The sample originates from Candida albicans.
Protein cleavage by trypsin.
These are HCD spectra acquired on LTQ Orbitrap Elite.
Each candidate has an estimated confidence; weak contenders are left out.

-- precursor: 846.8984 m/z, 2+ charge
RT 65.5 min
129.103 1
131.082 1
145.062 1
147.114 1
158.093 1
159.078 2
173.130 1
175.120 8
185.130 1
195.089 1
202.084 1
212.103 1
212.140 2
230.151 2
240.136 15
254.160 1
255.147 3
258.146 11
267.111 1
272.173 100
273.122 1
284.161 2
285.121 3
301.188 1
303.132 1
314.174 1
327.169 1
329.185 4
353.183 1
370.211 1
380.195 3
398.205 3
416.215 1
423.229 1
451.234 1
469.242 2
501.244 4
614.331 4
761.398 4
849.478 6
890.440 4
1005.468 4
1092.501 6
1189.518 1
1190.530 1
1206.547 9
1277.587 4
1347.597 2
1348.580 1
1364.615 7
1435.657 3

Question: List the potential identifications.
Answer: {"GSIASANSDEFINDPR": "99%"}

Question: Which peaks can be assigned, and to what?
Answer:
| m/z | ion |
|---|---|
| 272.173 | y2 |
| 240.136 | b3-H2O |
| 258.146 | b3 |
| 1206.547 | y10 |
| 175.120 | y1 |
| 1364.615 | y12 |
| 1092.501 | y9 |
| 890.440 | y7 |
| 1277.587 | y11 |
| 761.398 | y6 |
| 614.331 | y5 |
| 501.244 | y4 |
| 329.185 | b4 |
| 1005.468 | y8 |
| 255.147 | y2-NH3 |
| 1435.657 | y13 |
| 398.205 | b5-H2O |
| 159.078 | int AS |
| 469.242 | b6-H2O |
| 1347.597 | y12-NH3 |
| 230.151 | a3 |
| 416.215 | b5 |
| 131.082 | int AS-CO |
| 158.093 | y1-NH3 |
| 1190.530 | y10-NH3 isotope |
| 301.188 | a4 |
| 1189.518 | y10-NH3 |
| 273.122 | int SAN |
| 254.160 | y2-H2O |
| 185.130 | int IA |
| 202.084 | int NS |
| 145.062 | b2 |

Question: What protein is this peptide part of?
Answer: F1F0 ATP synthase subunit i (ATP18, A0A1D8PG50), residues 32 to 47.

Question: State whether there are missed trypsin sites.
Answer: Count: 0.

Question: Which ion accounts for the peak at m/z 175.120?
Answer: m/z 175.120 is labelled y1, which refers to the last residue (R), charge 1+.

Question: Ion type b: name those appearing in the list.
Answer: b2, b3, b4 and b5.